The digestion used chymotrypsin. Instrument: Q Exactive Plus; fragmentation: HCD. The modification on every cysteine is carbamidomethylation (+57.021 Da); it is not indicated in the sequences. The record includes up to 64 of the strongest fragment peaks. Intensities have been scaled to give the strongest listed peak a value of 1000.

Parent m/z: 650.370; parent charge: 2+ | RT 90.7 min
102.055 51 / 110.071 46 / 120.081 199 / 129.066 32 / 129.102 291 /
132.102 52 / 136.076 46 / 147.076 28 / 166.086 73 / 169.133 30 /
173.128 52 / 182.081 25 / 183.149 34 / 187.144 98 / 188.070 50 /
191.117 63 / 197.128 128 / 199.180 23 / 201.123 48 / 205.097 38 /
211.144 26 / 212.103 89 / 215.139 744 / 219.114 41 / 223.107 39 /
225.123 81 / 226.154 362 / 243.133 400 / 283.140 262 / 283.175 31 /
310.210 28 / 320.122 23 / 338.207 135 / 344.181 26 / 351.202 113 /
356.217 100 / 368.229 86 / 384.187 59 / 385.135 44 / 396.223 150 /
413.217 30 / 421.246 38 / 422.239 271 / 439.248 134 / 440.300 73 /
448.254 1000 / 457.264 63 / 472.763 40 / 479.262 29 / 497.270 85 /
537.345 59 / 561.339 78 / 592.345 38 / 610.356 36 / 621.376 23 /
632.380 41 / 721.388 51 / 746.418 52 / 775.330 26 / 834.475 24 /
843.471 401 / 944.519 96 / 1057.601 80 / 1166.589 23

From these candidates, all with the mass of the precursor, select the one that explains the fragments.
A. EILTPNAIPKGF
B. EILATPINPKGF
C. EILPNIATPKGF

Pick A, EILTPNAIPKGF.

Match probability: 0.99
Fragment assignments: y4 = 448.254 | a2 = 215.139 | y8 = 843.471 | b2 = 243.133 | internal PK = 226.154 | y8^2 = 422.239 | internal PNA = 283.140 | F immonium = 120.081 | internal PNAI = 396.223 | b3-H2O = 338.207 | y3 = 351.202 | b3 = 356.217 | y9 = 944.519 | internal PN = 212.103 | b2-H2O = 225.123 | y10 = 1057.601 | y5 = 561.339 | y1 = 166.086 | b4 = 457.264 | internal TPNA = 384.187 | y7 = 746.418 | a1 = 102.055 | b7-H2O = 721.388 | y6 = 632.380 | y9^2 = 472.763 | y2 = 223.107 | y2-H2O = 205.097 | internal IP-CO = 183.149 | internal PKG = 283.175 | internal IP = 211.144 | b8-H2O = 834.475